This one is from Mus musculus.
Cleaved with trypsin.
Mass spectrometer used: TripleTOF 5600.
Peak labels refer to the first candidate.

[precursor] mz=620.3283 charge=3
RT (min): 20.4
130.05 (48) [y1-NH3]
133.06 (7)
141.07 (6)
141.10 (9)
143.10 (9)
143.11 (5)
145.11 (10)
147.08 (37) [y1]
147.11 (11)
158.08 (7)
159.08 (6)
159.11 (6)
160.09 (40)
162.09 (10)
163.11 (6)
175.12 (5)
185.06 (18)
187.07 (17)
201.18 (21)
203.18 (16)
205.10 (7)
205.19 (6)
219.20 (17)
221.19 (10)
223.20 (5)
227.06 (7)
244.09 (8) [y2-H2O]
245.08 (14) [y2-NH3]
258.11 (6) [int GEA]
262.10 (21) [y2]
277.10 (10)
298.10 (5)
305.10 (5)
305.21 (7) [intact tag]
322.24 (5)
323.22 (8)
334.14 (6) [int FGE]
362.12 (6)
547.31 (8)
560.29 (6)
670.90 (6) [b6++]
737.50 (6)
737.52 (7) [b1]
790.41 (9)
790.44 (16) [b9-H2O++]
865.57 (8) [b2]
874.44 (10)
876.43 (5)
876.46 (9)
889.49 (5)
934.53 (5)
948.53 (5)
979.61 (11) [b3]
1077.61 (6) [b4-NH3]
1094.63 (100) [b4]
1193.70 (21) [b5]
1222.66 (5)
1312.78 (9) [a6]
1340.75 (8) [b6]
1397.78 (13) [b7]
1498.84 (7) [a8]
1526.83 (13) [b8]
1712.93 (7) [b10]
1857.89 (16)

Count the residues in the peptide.
It contains 11 residues.

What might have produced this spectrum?
[+304.2054]-K[+304.2054]QNDVFGEADQ
ID confidence: 0.99

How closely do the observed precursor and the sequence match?
Theory gives m/z 620.3300; the error is then -2.8 ppm.

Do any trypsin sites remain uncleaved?
n = 1; after K1.

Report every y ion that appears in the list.
y1 and y2.